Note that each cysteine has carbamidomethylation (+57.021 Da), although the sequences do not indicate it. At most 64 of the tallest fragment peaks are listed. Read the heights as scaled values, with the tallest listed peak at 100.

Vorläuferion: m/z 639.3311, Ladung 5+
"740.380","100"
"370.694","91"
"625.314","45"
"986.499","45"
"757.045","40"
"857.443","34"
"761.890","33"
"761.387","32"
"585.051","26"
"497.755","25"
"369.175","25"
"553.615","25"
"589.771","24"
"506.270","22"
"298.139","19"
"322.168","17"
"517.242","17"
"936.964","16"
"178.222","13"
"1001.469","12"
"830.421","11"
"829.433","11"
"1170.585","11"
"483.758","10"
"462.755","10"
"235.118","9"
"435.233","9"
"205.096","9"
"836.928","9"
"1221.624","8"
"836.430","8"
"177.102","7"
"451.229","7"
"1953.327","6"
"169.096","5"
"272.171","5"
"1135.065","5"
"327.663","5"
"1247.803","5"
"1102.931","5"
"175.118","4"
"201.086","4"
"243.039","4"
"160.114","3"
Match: VAGRTDTGVHATGQVAHVDVPAEALPHAYPR 0.99
Calculated monoisotopic mass: 3191.6224 Da | Cleavages seen: 15 of 30 | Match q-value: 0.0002 | Protein match: tRNA pseudouridine synthase A (truA, I7FGI9) | Residues: 67-97 | Order not shown by the fragments: V1-V9, A11-Q14, V15-A16, V18-D19, P21-E23
Fragment matches:
- y1, 175.118
- y2, 272.171
- y3, 435.233
- y4, 506.270
- y5++, 322.168
- y6, 740.380
- y6++, 370.694
- y8++, 462.755
- y11, 1221.624
- y15++, 836.430
- b9, 857.443
- b10++, 497.755
- b14+++, 451.229
- b16++, 761.387
- b17+++, 553.615
- b19++, 936.964
- b20++, 986.499
- b23++, 1135.065
- b23+++, 757.045
- b24++, 1170.585
- int PA, 169.096
- int AE, 201.086
- int PH, 235.118
- int PAE, 298.139
- int PAEA, 369.175
- b16++ iso1, 761.890
- y15++ iso1, 836.928

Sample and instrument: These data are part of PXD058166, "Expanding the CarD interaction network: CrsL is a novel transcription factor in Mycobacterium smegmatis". In terms of species, the sample is from Mycolicibacterium smegmatis. FLAG pull-downs were used to find interaction partners of the essential transcription factor CarD and of ApeB in Mycobacterium smegmatis. Eluates from CarD-FLAG, ApeB-FLAG and untagged wild-type strains were analysed at exponential and stationary growth phase, one run each. Digestion: trypsin. The spectra come from Orbitrap Fusion Lumos, and fragmentation was by HCD.